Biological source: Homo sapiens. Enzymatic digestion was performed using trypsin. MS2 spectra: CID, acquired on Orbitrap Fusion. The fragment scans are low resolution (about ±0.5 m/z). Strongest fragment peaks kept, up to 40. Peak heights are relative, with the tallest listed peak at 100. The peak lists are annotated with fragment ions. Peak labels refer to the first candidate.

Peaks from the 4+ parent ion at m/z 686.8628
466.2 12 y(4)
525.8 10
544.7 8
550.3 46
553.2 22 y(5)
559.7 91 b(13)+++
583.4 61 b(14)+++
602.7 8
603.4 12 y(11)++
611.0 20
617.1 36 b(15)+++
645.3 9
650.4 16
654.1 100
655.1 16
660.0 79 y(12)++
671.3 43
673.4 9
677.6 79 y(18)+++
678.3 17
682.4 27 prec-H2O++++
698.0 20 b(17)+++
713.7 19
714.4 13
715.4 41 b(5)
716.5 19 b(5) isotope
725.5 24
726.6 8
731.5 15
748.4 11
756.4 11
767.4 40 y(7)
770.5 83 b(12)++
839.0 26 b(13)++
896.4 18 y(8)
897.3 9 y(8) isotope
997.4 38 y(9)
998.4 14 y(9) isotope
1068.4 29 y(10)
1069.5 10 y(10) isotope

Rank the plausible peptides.
(+229.16)-GSILDAMRPQQLHATEITSSGFR (confidence 0.99)